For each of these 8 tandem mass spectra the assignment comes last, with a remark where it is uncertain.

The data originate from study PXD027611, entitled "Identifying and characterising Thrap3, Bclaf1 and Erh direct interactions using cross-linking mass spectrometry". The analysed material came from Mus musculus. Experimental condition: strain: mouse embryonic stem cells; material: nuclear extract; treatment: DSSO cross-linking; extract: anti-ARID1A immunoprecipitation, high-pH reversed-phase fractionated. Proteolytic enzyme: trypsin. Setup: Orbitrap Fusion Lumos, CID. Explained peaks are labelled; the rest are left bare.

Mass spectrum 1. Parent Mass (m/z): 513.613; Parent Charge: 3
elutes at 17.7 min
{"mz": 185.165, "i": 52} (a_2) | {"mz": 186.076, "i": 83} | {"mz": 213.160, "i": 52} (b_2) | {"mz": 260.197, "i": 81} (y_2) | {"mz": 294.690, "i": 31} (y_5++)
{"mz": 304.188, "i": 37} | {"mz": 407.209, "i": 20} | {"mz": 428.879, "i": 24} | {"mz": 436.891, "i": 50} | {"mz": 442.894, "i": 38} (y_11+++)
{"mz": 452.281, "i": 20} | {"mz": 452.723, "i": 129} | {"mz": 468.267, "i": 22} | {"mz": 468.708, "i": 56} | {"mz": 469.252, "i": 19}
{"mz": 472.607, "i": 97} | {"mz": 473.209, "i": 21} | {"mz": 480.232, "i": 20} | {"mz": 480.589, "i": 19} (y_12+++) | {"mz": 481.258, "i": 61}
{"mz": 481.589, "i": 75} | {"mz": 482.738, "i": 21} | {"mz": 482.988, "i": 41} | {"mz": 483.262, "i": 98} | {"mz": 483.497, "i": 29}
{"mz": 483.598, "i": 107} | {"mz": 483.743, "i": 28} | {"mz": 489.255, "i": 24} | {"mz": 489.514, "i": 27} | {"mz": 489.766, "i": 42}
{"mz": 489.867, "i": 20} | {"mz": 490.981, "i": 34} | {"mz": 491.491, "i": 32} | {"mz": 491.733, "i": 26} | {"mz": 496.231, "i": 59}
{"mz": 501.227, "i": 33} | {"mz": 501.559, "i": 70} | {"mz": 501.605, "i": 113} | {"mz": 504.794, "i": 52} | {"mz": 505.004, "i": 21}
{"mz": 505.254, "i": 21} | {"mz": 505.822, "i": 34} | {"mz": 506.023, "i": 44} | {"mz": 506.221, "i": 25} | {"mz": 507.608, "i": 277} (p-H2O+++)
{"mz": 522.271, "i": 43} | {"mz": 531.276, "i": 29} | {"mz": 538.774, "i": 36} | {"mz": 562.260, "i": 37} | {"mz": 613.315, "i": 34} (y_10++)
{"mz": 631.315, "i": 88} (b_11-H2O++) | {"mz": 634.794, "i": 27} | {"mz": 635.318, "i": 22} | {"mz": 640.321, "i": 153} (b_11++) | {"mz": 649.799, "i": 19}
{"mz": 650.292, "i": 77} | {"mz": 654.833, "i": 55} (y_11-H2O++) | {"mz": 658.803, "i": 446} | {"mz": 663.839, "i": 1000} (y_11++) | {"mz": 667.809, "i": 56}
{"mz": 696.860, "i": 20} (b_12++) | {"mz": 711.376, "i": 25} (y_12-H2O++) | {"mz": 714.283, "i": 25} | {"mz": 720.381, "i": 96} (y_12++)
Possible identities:
#1 VLTQQHEDAKELK (confidence 95%)
Molecular formula: C66H111N19O23
Cleavages seen: 6 of 12

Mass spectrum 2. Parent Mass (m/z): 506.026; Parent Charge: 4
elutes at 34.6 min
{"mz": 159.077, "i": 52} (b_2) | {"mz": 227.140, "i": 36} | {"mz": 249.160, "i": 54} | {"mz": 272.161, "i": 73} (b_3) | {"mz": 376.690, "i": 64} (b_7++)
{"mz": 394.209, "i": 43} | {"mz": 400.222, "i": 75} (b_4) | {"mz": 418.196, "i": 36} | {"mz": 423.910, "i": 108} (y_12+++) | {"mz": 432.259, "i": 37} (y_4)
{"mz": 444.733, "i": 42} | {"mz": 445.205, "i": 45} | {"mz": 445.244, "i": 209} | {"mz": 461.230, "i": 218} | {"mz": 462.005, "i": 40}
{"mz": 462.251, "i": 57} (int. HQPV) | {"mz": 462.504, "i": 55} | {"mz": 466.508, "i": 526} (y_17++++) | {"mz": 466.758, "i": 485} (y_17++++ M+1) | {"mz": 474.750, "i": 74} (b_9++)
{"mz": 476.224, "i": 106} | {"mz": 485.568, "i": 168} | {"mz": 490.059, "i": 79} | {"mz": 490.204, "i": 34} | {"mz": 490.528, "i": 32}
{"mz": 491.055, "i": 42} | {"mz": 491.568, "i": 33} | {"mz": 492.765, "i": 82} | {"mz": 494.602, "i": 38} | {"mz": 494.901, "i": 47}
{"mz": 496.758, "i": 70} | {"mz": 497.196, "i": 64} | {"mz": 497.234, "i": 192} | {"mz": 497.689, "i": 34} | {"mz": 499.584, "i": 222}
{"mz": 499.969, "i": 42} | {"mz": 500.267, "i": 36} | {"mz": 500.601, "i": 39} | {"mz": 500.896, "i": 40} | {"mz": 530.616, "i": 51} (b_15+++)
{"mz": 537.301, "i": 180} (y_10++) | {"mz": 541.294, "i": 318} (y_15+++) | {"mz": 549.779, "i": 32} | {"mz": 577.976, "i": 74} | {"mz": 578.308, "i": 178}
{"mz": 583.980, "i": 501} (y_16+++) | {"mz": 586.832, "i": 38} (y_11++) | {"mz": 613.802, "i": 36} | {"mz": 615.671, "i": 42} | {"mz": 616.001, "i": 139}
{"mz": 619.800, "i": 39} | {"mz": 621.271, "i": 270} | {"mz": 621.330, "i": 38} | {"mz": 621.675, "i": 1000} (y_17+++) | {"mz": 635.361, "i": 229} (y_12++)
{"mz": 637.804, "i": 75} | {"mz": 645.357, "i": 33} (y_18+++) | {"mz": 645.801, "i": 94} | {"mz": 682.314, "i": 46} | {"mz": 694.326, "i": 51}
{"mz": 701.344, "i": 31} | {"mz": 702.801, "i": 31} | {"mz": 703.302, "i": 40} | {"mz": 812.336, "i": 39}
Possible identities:
#1 SALQSHQPVARPVAM(ox)GLSR (confidence 90%)
Molecular formula: C85H145N29O26S
Cleavages seen: 8 of 18

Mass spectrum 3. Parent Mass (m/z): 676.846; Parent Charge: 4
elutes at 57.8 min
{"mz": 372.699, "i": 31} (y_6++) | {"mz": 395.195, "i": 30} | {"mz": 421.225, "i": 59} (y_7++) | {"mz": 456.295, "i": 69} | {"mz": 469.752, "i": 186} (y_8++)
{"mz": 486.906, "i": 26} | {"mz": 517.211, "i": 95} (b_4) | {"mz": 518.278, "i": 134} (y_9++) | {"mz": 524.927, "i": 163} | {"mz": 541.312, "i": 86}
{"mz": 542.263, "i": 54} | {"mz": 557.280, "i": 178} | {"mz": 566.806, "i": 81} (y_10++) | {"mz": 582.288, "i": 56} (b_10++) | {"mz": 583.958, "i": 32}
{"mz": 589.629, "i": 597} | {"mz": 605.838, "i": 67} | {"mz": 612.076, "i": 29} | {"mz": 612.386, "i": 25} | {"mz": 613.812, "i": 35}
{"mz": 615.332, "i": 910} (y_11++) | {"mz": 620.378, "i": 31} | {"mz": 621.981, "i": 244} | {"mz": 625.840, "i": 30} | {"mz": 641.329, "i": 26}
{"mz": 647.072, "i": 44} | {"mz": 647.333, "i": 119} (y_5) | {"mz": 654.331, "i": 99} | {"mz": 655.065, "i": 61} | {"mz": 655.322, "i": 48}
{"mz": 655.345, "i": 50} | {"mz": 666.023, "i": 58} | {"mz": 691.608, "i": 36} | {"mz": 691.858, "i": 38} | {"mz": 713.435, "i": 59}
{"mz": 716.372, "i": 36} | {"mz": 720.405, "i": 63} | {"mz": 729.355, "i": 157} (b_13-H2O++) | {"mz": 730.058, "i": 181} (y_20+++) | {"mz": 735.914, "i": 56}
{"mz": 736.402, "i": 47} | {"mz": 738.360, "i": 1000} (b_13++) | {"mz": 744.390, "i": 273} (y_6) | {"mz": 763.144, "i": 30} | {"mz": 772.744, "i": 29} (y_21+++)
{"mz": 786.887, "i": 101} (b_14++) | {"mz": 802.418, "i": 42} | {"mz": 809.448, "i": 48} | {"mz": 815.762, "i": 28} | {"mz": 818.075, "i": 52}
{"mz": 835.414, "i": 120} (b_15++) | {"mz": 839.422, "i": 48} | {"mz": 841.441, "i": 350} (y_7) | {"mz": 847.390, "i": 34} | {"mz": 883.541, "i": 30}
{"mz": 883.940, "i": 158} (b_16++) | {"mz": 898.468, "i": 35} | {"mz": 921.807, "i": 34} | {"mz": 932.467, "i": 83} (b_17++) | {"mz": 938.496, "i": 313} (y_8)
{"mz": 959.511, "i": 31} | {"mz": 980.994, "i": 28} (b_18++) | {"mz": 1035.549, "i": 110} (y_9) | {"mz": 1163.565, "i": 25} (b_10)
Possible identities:
#1 MEQQPARPPQPSQPPPPPPPMPFR (confidence 90%)
Molecular formula: C122H186N34O32S2
Cleavages seen: 10 of 23

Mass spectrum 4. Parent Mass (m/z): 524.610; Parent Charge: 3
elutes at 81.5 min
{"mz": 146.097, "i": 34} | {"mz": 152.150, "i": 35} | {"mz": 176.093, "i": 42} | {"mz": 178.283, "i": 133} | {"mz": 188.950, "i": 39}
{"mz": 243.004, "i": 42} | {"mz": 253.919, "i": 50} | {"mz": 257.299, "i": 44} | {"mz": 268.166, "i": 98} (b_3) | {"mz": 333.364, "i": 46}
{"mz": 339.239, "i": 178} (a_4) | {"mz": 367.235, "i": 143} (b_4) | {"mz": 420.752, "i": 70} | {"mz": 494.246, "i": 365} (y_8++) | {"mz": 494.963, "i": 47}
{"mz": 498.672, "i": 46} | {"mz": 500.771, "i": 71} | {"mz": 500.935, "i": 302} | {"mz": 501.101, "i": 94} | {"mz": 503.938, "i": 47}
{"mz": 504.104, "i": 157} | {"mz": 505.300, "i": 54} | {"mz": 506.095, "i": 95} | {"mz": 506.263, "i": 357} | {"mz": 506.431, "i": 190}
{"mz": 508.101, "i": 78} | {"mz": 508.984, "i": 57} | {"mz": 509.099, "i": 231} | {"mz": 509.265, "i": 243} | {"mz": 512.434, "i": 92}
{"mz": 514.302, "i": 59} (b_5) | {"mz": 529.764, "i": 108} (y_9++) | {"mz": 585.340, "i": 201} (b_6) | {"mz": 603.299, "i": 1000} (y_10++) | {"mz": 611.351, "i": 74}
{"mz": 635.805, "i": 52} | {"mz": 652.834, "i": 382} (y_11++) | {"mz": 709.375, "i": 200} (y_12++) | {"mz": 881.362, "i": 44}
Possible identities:
#1 GPLVFAGPIFM(ox)NHR (confidence 90%)
Molecular formula: C73H110N20O17S
Cleavages seen: 5 of 13

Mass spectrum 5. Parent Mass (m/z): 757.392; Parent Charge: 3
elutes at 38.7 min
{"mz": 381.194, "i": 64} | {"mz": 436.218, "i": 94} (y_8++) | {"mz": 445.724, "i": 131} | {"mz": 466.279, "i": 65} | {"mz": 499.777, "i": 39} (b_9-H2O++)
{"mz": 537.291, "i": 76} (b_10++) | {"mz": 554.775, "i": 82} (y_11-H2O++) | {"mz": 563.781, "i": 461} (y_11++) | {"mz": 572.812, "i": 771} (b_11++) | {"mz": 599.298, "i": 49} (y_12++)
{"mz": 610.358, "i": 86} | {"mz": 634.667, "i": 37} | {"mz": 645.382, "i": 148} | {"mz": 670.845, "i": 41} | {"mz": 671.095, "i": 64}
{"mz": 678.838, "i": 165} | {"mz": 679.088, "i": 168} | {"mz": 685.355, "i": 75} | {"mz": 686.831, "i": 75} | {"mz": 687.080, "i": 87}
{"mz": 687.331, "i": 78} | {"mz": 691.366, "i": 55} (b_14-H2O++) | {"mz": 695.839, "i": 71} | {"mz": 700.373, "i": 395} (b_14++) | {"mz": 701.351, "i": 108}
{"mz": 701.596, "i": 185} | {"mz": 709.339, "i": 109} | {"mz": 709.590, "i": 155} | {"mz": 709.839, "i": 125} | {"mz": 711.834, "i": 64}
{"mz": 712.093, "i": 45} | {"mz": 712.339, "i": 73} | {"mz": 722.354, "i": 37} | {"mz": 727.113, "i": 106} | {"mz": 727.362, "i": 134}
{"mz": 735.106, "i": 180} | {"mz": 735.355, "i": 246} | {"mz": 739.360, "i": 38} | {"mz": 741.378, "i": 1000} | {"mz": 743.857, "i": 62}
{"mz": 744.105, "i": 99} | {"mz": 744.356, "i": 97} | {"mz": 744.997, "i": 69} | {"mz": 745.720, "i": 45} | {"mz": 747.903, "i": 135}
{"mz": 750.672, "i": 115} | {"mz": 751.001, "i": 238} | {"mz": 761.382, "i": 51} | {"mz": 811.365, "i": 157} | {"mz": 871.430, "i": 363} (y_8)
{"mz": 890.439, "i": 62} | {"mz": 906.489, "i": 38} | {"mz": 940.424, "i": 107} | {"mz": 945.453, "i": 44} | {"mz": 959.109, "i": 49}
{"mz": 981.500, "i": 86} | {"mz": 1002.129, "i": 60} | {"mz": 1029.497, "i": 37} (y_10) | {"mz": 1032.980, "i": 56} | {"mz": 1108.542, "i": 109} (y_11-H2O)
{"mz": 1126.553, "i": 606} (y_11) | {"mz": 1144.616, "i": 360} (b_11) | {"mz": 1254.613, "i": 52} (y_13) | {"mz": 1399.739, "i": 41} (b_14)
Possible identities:
#1 REPPPPQTLGAPGTPPQADSTR (confidence 60%)
#2 something unlisted (confidence 40%)

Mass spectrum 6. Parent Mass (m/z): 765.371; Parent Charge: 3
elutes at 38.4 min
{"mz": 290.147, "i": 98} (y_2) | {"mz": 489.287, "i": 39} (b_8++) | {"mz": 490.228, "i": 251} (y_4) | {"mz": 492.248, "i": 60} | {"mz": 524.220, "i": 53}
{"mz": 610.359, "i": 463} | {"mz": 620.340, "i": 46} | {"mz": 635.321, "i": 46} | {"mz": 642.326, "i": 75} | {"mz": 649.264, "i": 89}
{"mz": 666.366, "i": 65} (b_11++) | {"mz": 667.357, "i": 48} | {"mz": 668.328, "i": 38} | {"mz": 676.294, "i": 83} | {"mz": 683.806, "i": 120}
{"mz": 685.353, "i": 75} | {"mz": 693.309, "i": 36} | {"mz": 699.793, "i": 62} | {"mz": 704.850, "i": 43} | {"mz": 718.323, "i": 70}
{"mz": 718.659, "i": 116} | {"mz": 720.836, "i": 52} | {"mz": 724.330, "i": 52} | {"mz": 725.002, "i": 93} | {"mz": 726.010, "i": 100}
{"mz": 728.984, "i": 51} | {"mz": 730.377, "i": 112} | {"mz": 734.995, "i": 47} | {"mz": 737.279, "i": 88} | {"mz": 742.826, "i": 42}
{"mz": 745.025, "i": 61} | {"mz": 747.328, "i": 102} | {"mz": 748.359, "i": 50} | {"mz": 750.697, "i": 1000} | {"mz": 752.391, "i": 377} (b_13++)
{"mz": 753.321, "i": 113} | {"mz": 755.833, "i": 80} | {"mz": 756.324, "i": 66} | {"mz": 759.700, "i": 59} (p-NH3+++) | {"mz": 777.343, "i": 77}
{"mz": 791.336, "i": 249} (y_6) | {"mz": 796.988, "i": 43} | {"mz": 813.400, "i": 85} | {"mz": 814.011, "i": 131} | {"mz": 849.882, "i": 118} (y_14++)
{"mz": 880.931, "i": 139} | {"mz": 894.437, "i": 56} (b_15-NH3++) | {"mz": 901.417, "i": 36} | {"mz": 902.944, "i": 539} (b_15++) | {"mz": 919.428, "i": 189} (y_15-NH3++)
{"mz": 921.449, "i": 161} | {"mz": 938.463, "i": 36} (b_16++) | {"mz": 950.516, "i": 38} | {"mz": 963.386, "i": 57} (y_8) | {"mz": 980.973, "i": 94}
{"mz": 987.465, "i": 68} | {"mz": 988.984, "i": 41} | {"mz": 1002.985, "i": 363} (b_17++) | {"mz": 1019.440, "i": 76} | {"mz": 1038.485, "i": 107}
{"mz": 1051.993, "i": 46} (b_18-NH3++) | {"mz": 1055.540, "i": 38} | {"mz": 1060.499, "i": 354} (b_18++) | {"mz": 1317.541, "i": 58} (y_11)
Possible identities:
#1 TPLQRPQRPQEGDWDAEDR (confidence 90%)
Molecular formula: C96H148N32O34
Cleavages seen: 8 of 18

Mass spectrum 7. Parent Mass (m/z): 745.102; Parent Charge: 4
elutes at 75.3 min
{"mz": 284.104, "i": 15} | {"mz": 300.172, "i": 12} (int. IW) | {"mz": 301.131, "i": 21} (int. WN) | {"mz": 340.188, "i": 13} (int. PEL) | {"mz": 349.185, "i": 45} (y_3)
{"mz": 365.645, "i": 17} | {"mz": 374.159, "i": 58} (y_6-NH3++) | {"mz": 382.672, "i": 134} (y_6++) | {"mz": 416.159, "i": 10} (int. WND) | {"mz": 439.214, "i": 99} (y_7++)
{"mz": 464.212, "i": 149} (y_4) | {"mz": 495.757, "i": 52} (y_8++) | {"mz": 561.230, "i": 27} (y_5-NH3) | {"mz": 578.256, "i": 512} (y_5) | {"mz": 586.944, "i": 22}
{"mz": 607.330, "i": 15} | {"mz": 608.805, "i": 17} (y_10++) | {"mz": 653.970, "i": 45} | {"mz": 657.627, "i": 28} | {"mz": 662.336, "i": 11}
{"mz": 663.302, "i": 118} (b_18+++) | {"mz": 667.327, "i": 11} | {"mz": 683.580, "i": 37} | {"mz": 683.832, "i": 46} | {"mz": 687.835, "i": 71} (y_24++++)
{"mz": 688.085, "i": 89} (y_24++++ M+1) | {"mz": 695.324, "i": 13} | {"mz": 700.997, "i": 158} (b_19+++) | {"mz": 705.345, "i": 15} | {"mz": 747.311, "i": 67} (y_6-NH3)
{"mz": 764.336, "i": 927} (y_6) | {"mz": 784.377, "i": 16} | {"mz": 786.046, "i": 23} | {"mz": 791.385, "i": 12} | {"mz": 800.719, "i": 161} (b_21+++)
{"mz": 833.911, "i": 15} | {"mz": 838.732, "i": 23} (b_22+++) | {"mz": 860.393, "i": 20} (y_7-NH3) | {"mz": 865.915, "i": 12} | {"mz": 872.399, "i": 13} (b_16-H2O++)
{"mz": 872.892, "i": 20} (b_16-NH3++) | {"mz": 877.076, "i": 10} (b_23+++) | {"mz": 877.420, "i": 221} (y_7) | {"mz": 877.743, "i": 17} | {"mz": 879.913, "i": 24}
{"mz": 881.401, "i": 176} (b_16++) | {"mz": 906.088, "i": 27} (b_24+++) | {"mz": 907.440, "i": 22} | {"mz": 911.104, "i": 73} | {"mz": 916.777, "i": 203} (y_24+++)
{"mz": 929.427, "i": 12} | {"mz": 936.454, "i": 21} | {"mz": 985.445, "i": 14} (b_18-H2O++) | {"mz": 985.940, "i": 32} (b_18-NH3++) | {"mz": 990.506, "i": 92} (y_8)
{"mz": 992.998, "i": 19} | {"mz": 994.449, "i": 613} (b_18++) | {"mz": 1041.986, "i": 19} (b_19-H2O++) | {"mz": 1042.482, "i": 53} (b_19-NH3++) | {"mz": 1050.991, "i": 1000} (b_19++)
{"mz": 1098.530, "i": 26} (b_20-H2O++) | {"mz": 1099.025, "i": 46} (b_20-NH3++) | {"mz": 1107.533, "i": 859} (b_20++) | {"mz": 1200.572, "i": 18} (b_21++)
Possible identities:
#1 DNPEAAVHIFEGTHENPELIWNDSSR (confidence 90%)
Molecular formula: C129H189N37O45
Cleavages seen: 9 of 25

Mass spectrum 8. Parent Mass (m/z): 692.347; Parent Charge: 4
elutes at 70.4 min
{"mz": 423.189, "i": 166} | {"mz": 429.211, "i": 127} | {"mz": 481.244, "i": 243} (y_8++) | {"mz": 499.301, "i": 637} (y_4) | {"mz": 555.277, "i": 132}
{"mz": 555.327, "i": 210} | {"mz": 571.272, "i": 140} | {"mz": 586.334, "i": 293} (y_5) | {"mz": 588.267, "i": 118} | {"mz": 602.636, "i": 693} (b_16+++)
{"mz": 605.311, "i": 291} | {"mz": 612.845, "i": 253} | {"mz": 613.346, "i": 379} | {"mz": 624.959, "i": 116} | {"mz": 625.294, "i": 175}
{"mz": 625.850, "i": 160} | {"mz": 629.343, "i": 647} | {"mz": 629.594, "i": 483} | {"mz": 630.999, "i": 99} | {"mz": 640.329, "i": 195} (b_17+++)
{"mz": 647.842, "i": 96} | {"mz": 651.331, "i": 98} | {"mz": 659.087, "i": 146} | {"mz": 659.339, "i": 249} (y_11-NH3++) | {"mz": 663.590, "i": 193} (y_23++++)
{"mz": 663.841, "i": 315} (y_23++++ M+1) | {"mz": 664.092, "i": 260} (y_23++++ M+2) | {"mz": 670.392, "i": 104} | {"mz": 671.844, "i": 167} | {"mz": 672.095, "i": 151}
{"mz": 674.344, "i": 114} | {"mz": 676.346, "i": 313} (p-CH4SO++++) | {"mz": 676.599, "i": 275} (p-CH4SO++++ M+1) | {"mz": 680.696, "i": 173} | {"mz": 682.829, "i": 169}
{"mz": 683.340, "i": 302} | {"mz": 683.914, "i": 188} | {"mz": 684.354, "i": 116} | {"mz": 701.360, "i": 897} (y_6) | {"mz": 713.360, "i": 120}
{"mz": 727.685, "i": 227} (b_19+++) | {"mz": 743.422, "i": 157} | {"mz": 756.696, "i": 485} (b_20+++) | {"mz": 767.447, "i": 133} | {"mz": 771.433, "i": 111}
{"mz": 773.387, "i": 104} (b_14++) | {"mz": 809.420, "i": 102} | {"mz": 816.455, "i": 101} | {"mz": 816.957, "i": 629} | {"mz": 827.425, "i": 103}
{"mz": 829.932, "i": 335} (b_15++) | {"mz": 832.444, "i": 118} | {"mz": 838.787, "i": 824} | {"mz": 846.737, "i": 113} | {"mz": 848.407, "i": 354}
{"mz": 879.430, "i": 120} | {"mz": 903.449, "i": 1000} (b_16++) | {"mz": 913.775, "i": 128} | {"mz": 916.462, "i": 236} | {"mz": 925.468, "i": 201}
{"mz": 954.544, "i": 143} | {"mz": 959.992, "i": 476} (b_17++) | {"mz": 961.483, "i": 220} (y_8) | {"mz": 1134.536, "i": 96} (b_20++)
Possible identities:
#1 DPGEVRPDITHQSLLM(ox)LM(ox)DSPLNR (confidence 90%)
Molecular formula: C116H192N34O40S2
Cleavages seen: 8 of 23